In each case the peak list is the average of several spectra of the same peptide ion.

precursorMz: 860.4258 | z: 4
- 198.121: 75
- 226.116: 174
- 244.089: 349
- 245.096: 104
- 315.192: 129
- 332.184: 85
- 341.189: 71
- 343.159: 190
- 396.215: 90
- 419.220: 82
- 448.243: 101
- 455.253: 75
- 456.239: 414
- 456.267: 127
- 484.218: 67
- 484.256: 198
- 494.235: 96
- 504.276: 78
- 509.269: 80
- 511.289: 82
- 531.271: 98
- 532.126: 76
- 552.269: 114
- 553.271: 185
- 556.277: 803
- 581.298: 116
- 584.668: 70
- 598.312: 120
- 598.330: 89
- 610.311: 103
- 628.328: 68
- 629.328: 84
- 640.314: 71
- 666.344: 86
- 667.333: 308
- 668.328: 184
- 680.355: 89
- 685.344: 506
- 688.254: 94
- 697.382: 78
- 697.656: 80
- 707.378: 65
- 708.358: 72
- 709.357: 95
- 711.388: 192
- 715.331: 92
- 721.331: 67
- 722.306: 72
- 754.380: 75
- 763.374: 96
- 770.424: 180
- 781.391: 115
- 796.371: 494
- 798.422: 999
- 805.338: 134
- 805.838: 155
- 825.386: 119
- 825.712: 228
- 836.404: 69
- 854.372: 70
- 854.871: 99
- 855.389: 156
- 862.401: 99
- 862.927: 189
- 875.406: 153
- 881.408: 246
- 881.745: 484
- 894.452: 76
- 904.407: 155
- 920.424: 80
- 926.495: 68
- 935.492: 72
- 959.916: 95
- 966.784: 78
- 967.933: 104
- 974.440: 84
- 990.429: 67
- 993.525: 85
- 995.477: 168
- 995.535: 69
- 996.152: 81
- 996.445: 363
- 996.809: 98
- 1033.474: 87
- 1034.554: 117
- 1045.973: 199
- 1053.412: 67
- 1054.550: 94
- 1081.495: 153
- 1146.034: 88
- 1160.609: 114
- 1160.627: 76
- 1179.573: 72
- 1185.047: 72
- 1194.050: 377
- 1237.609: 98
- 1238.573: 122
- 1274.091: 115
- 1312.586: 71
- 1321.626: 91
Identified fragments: 332.184: y_3 +QGK; 419.220: y_4 +S; 556.277: y_5 +H; 244.089: b_2 +DQ; 343.159: b_3 +V; 456.239: b_4 +I; 628.328: b_6 +AT; 685.344: b_7 +G; 798.422: b_8 +L; 825.386: y_7-H2O; 1185.047: y_23-NH3++; 1312.586: y_26-NH3++; 509.269: b_5-H2O; 610.311: b_6-H2O; 667.333: b_7-H2O; 668.328: b_7-NH3; 781.391: b_8-NH3; 770.424: a_8; 226.116: internal-PGA; 396.215: internal-PGAAV; 245.096: b_2 iso1
What it could be:
  DQVIATGLPASPGAAVGQ(deam)VVFTAEDAETWHSQGK [0.90]
Modified residues: deamidation on Q18; Explained intensity: 35%; Source protein: Pyruvate, phosphate dikinase 2 (PPDK2, Q42368); Species: Zea mays

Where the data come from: The sample was taken from Zea mays. Fragmentation mode: CID.